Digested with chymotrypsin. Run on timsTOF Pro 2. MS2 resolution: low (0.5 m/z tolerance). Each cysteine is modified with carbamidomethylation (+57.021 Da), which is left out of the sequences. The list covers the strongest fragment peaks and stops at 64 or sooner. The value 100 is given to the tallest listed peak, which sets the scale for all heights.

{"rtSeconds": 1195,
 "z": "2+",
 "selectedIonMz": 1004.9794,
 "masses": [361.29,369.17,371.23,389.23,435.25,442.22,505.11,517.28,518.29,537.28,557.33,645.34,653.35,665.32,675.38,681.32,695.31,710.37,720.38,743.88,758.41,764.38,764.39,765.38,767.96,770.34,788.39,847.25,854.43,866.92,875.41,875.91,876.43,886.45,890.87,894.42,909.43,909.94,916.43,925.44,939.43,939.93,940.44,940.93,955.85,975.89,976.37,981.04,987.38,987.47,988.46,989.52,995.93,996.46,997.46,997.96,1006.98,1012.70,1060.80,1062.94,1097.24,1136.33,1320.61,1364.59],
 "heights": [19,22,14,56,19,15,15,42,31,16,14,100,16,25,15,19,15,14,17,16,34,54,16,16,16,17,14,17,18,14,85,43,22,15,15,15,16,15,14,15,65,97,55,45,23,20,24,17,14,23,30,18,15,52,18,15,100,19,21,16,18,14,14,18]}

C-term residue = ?
That is leucine or isoleucine (L/I).

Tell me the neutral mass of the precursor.
2007.944 Da; that is (m/z − 1.00728) times 2.

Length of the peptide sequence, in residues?
Length: 17 residues.

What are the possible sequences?
- SSQPHQVEQTELQQEQL 99%

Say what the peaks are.
y3 +EQL (389.23), y4 +Q (517.28), y5 +Q (645.34), y6 +L (758.41), y8 +TE (988.46), b5 (537.28), b6 +Q (665.32), b7 +V (764.38), b12 (1364.59), b16(2+) (939.43), y3-H2O (371.23), b8-H2O or b15(2+) (875.41), prec-H2O(2+) (996.46), y8 M+1 (989.52)

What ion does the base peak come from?
That peak, m/z 645.34, is y5: the last 5 residues (QQEQL), charge 1+.

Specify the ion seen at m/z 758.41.
Ion y6 is the peak at m/z 758.41: the last 6 residues (LQQEQL), charge 1+.